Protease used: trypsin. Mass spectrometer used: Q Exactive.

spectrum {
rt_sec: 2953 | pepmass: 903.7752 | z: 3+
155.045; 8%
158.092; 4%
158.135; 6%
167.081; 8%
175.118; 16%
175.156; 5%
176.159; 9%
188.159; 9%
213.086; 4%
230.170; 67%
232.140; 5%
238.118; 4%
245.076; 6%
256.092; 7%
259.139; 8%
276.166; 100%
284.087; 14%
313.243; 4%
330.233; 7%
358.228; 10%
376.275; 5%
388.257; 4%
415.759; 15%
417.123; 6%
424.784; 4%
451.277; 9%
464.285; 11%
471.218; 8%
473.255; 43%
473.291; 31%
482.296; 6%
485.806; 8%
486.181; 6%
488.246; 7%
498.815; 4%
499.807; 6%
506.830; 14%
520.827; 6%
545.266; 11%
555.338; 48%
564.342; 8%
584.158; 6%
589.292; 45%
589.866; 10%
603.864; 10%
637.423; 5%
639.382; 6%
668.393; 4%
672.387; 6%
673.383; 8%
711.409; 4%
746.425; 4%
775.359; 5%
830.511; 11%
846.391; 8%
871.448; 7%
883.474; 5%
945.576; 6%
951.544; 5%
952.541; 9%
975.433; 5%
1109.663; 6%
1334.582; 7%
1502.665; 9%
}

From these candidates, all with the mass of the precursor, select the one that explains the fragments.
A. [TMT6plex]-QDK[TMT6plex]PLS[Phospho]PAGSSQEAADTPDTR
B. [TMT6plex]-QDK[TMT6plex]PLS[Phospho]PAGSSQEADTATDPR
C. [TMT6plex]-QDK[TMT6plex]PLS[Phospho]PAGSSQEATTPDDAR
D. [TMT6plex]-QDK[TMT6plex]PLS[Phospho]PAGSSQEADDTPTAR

Answer: A
Matched b and y ions stand at 15 for A, 13 for B, 12 for C and 12 for D.

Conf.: 99%
What each peak is: 158.092 = y1-17, 175.118 = y1, 213.086 = int. PD, 230.170 = intact tag, 259.139 = y2-17, 276.166 = y2, 330.233 = a1, 358.228 = b1, 415.759 = b3^2, 464.285 = b4^2, 471.218 = y4-17, 473.255 = b2, 473.291 = int. DK[TMT6plex], 488.246 = y4, 520.827 = b5^2, 555.338 = b6-98^2, 589.292 = y5, 603.864 = b7-98^2, 639.382 = b8-98^2, 711.409 = b10-98^2, 775.359 = y7, 830.511 = b3, 846.391 = y8, 883.474 = b13-98^2, 975.433 = y9, 1109.663 = b6-98, 1334.582 = y13, 1502.665 = y15